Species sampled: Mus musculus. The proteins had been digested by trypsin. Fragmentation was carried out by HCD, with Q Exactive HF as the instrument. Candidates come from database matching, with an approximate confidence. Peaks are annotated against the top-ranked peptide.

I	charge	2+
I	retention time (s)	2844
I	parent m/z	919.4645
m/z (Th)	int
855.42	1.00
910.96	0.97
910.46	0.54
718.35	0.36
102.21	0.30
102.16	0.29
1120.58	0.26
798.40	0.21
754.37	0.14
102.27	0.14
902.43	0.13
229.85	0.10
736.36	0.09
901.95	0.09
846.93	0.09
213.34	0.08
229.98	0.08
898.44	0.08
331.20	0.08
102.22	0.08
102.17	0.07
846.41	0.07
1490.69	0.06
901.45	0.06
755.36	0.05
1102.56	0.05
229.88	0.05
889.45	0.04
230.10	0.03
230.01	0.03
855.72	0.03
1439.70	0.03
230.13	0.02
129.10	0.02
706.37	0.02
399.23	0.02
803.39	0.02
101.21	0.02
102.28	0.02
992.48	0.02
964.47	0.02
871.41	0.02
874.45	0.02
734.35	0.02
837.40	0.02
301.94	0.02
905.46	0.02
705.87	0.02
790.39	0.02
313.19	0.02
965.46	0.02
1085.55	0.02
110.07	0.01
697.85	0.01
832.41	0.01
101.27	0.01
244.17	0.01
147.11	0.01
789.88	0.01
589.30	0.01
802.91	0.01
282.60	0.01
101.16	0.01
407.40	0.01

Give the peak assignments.
910.96 = prec-NH3++; 910.46 = prec-H2O++; 718.35 = b6+; 1120.58 = y10+; 798.40 = y14++; 754.37 = b13++; 736.36 = y7+; 331.20 = y3+; 846.41 = b15++; 1490.69 = b13-NH3+; 1102.56 = b9+; 1439.70 = y13+; 129.10 = y1-H2O+; 399.23 = b3+; 964.47 = y9+; 874.45 = b7+; 837.40 = b15-H2O++; 790.39 = y14-NH3++ iso1; 313.19 = y3-H2O+; 1085.55 = b9-NH3+; 147.11 = y1+; 789.88 = y14-NH3++; 589.30 = y6+; 802.91 = b14++

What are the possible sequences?
1. LERFGDRVEFSGNPSK, probability 99%

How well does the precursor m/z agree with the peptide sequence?
Theoretical m/z = 919.4632, thus error = +1.4 ppm.

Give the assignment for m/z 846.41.
The m/z 846.41 peak is b15++, meaning the first 15 residues (LERFGDRVEFSGNPS), charge 2+.